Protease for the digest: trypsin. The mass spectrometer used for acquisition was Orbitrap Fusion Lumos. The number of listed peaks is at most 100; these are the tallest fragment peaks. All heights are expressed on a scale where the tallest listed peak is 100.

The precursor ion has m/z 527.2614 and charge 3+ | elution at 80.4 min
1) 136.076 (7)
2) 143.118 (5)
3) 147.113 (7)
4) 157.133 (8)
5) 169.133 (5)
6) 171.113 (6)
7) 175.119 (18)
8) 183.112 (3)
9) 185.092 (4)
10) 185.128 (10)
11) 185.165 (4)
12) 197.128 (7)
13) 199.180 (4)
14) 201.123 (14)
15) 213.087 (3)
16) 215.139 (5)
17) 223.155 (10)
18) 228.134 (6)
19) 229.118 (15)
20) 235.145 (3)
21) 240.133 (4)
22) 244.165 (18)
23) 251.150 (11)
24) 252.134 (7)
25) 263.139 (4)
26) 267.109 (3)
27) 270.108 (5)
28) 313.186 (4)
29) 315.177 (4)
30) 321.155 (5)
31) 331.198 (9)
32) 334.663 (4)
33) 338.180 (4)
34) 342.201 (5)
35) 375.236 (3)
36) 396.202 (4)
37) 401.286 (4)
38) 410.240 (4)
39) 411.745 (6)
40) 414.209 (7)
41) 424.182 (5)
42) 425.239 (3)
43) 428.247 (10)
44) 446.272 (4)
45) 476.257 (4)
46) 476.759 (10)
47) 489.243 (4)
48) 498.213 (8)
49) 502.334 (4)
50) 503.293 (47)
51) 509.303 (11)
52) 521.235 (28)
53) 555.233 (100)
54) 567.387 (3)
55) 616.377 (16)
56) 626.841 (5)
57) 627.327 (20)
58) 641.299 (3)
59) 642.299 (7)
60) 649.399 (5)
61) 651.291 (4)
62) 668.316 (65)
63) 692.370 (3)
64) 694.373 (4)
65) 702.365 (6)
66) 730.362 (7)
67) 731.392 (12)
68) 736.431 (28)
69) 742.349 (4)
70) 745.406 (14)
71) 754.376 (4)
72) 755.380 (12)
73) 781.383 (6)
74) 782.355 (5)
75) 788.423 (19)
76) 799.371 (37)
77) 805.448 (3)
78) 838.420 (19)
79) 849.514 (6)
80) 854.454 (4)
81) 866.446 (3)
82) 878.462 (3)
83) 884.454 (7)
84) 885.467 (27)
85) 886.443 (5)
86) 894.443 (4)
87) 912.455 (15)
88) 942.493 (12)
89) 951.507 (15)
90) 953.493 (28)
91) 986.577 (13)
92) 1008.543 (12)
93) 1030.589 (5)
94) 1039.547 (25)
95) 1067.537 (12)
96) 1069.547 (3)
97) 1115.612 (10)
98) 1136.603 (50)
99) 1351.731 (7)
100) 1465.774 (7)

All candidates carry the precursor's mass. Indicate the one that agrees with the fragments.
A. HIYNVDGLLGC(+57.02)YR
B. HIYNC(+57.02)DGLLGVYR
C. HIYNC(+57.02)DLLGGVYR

Option A. Matched b and y ions by option: 13 for A, 4 for B and 4 for C.

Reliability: secure, 99%
Annotation: 555.233 (y4), 668.316 (y5), 799.371 (b7), 627.327 (b5), 838.420 (y7), 175.119 (y1), 912.455 (b8), 251.150 (b2), 223.155 (a2), 498.213 (y3), 414.209 (b3), 136.076 (Y immonium), 884.454 (a8), 782.355 (b7-17), 321.155 (y2-17), 396.202 (b3-18), 338.180 (y2), 894.443 (b8-18), 651.291 (y5-17), 742.349 (b6), 334.663 (y5^2)